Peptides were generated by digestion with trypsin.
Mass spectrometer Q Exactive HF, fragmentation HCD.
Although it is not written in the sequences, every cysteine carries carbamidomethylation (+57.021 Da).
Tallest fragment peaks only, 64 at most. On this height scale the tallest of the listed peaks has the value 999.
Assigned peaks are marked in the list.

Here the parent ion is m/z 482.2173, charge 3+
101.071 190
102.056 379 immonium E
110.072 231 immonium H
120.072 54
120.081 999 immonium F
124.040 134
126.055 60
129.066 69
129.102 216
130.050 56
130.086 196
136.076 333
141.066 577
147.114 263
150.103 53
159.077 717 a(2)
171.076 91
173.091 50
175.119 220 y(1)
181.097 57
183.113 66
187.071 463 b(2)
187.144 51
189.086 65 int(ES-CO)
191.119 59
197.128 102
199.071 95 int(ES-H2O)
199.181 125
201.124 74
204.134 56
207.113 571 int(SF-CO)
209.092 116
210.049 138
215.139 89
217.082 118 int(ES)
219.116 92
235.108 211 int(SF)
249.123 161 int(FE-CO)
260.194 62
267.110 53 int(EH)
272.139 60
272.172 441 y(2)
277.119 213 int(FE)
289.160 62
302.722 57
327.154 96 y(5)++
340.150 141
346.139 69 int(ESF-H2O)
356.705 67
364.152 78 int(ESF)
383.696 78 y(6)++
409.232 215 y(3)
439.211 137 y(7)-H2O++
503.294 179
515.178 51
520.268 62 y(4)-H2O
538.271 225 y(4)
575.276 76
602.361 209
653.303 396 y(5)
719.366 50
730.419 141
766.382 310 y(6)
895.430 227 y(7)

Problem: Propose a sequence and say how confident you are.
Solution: GEESFEIDEHPR (99%)

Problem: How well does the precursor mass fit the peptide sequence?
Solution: Theory gives m/z 482.2162; the error is then +2.4 ppm.

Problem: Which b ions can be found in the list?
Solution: b2.

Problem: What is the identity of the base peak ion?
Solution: m/z 120.081 corresponds to immonium F, i.e. the immonium ion of phenylalanine.

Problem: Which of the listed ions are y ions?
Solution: y1, y2, y3, y4, y5, y6 and y7.